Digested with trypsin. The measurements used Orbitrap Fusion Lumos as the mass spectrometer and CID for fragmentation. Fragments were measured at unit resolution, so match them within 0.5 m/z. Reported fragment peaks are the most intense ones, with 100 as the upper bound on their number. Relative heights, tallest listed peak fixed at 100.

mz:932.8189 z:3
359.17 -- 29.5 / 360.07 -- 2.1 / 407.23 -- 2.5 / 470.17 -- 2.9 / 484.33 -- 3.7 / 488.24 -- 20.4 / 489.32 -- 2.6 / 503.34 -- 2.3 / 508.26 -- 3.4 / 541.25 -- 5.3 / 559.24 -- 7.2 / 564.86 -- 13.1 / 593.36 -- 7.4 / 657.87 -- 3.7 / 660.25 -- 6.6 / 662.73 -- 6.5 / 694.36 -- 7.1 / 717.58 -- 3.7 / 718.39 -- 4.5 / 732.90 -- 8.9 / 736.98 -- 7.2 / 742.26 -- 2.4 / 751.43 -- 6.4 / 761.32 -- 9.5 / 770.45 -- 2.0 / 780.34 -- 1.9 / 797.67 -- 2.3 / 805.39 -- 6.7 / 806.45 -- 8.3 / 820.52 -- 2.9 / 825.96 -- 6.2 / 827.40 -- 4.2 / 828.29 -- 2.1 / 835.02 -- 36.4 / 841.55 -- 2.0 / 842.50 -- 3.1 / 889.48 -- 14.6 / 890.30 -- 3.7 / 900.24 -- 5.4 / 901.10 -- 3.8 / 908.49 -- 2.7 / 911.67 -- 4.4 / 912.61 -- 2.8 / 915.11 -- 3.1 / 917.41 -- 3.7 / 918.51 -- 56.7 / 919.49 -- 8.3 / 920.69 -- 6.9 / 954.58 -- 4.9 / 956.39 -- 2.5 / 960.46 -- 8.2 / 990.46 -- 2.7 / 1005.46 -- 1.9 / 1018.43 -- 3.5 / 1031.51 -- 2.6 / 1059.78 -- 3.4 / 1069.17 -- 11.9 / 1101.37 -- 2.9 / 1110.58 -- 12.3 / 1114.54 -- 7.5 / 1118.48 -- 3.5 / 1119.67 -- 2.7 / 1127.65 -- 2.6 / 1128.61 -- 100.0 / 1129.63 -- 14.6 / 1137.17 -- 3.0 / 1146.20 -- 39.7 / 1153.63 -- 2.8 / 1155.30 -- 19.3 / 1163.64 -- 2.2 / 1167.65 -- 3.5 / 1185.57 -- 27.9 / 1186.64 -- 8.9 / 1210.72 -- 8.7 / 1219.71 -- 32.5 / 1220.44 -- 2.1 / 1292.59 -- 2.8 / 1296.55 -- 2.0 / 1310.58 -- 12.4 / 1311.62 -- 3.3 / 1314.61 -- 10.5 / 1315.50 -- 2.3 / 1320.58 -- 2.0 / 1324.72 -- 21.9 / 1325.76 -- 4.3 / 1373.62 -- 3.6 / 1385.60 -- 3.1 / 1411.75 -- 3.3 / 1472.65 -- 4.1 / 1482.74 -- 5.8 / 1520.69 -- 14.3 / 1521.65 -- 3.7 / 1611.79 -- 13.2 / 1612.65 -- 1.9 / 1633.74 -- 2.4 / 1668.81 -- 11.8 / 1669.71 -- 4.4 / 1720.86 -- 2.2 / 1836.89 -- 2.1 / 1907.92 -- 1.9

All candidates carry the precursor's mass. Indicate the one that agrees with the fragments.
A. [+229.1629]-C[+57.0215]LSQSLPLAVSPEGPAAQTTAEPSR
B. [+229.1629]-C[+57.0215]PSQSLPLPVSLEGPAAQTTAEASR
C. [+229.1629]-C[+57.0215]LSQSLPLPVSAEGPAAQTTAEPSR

Answer: C
Matched b and y ion counts: 26 for A, 4 for B and 29 for C.

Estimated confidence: 99%
Marked peaks: 1128.61 (b8 or y11), 918.51 (b6), 1146.20 (b21-H2O++), 835.02 (y17++ or b14++), 1219.71 (b22++), 359.17 (y3), 1185.57 (y12), 1324.72 (b10), 488.24 (y4), 1155.30 (b21++), 889.48 (y8), 1611.79 (b13), 564.86 (y11++ or b8++), 1069.17 (b19++), 1668.81 (y17), 1314.61 (y13), 761.32 (y7), 732.90 (b12-H2O++), 1186.64 (y12 isotope), 1210.72 (b22-H2O++), 919.49 (b6 isotope), 806.45 (b13++), 960.46 (y9), 593.36 (y12++), 559.24 (y5), 736.98 (y15++), 805.39 (b5), 660.25 (y6), 1482.74 (b12), 541.25 (y5-H2O), 954.58 (b17++), 718.39 (b4), 1669.71 (y17 isotope), 1325.76 (b10 isotope), 1472.65 (y15), 890.30 (y8 isotope), 657.87 (y13++), 1411.75 (b11), 1385.60 (y14), 470.17 (y4-H2O), 1031.51 (y10), 489.32 (y4 isotope), 1315.50 (y13 isotope), 503.34 (b2), 360.07 (y3 isotope), 1836.89 (b16), 1907.92 (b17), 1612.65 (b13 isotope)